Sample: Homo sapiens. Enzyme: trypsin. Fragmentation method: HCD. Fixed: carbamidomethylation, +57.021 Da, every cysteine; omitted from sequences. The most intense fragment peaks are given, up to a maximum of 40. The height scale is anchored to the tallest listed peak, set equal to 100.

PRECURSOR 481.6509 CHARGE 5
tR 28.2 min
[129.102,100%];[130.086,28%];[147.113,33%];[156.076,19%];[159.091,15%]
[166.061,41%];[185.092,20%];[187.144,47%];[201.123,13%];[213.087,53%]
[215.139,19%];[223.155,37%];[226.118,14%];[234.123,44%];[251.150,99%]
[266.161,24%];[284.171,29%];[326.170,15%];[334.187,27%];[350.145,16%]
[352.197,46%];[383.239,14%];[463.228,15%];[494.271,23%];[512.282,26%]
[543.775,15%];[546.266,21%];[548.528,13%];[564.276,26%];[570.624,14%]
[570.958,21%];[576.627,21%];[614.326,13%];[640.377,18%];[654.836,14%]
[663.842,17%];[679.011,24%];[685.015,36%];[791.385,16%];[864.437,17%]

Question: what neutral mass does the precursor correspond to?
2403.218 Da; that is (m/z − 1.00728) times 5.

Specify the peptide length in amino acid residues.
It contains 20 residues.

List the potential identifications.
- TLHPDLGTDKDKEQWKEVHK (very high)

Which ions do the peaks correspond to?
129.102 y1-H2O, 251.150 int LH, 213.087 int PD, 187.144 a2, 352.197 b3, 223.155 int LH-CO, 685.015 y17+++, 147.113 y1, 284.171 y2, 130.086 y1-NH3, 334.187 b3-H2O, 564.276 b5, 512.282 y4, 266.161 y2-H2O, 494.271 y4-H2O, 546.266 b5-H2O, 576.627 y14+++, 185.092 int PD-CO, 215.139 b2, 640.377 y5, 864.437 y14++, 663.842 y10++, 350.145 int HPD, 159.091 immonium W, 326.170 int PDL, 463.228 int LHPD, 383.239 y3, 654.836 y10-H2O++, 614.326 y15+++

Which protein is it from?
L-lactate dehydrogenase A chain (LDHA, P00338), residues 213 to 232.

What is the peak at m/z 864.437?
mz=864.437; ion=y14++; description=the last 14 residues (GTDKDKEQWKEVHK), charge 2+